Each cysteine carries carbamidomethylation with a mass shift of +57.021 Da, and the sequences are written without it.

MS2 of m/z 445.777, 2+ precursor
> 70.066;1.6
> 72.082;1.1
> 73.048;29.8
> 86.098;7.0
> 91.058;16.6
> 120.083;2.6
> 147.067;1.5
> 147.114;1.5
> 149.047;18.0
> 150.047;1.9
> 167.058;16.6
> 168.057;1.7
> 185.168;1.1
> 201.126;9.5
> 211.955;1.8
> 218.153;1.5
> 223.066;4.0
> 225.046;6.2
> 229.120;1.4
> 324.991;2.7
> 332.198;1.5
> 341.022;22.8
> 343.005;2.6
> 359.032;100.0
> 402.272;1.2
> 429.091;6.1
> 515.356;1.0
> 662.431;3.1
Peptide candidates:
1. DLFLAIAK (confidence 0.85)
Elemental formula: C43H71N9O11
Calculated monoisotopic mass: 889.5273 Da
Intensity explained: 11%
Bonds covered: 5 of 7
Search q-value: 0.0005
Source protein: Ras-related protein Rab-5B (RAB5B, P61020)
Precursor neutral mass: 889.539 Da
Cleavage: one end was not made by the enzyme
Residues whose order the peaks leave open: D1-L2, A5-I6
Peak annotations:
> 70.066;1.6 = ?
> 72.082;1.1 = ?
> 73.048;29.8 = ?
> 86.098;7.0 = L/I immonium
> 91.058;16.6 = ?
> 120.083;2.6 = F immonium
> 147.067;1.5 = ?
> 147.114;1.5 = y1
> 149.047;18.0 = ?
> 150.047;1.9 = ?
> 167.058;16.6 = ?
> 168.057;1.7 = ?
> 185.168;1.1 = ?
> 201.126;9.5 = a2
> 211.955;1.8 = ?
> 218.153;1.5 = y2
> 223.066;4.0 = ?
> 225.046;6.2 = ?
> 229.120;1.4 = b2
> 324.991;2.7 = ?
> 332.198;1.5 = ?
> 341.022;22.8 = ?
> 343.005;2.6 = ?
> 359.032;100.0 = ?
> 402.272;1.2 = y4
> 429.091;6.1 = ?
> 515.356;1.0 = y5
> 662.431;3.1 = y6

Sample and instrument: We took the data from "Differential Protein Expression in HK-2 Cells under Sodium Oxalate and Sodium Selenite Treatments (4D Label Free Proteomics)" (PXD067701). This one is from Homo sapiens. Sample conditions: strain: HK-2; material: cells; treatment: sodium oxalate. Digestion protease: trypsin. Fragmentation by HCD; spectra measured on Q Exactive.